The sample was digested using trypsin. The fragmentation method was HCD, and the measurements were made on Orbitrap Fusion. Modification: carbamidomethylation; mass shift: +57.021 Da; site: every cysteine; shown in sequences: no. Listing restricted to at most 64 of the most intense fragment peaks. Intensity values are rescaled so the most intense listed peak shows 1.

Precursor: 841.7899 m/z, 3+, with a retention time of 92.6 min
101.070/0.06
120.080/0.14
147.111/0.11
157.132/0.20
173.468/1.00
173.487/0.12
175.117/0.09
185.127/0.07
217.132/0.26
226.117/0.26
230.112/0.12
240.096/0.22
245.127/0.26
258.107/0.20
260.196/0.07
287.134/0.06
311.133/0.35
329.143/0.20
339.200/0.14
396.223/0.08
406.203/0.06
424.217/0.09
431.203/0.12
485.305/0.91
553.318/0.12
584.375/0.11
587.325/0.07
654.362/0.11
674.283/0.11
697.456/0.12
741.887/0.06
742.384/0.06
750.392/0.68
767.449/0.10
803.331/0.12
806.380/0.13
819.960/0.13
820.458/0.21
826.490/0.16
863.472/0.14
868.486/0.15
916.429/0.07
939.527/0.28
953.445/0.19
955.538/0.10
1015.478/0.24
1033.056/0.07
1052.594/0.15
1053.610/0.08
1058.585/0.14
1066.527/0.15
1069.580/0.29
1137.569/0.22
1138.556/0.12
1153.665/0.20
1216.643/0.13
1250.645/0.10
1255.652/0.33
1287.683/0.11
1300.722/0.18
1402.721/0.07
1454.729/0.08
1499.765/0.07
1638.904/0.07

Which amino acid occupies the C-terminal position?
The residue is arginine (R).

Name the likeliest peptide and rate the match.
1) EQALQEVSPQLFTIATLTGHAIR (99%)

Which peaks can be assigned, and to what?
  311.133 b3-H2O
  939.527 y9
  240.096 b2-H2O
  820.458 y15++ M+1
  258.107 b2
  1153.665 y11
  329.143 b3
  1300.722 y12
  1052.594 y10
  868.486 y8
  863.472 y16++
  339.200 int PQL
  120.080 F immonium
  819.960 y15++
  553.318 y5
  230.112 a2
  654.362 y6
  767.449 y7
  424.217 b4-H2O
  175.117 y1
  1454.729 b13-NH3
  1638.904 y15
  1033.056 y19-NH3++
  101.070 Q immonium
Likely also present: ALPFWNEEIVPQIK, 2+, precursor 842.46. Ions: y1 147.111, b2 185.127, y2 260.196, y4 485.305, y5 584.375, y6 697.456, y7 826.490, y8 955.538, y9 1069.580, y10 1255.652, y11 1402.721, y12 1499.765